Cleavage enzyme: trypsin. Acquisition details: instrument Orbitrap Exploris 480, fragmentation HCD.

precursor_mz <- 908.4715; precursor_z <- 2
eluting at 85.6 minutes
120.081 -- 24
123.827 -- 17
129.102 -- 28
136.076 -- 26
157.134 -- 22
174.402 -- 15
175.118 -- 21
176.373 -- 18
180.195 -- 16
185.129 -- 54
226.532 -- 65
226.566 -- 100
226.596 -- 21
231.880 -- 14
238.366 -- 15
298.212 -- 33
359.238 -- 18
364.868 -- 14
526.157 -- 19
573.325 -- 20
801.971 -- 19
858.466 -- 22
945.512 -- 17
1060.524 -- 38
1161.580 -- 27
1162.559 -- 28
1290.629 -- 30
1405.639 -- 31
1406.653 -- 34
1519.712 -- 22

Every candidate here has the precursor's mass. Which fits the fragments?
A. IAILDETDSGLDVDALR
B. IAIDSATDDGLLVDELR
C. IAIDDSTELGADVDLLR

Candidate A: IAILDETDSGLDVDALR. Compare the matched b and y ions: 11 for A, 3 for B and 4 for C.

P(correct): 99%
Ions assigned: 157.134 (a2+); 175.118 (y1+); 185.129 (b2+); 298.212 (b3+); 359.238 (y3+); 573.325 (y5+); 858.466 (y8+); 945.512 (y9+); 1060.524 (y10+); 1161.580 (y11+); 1290.629 (y12+); 1405.639 (y13+); 1406.653 (y13+ isotope)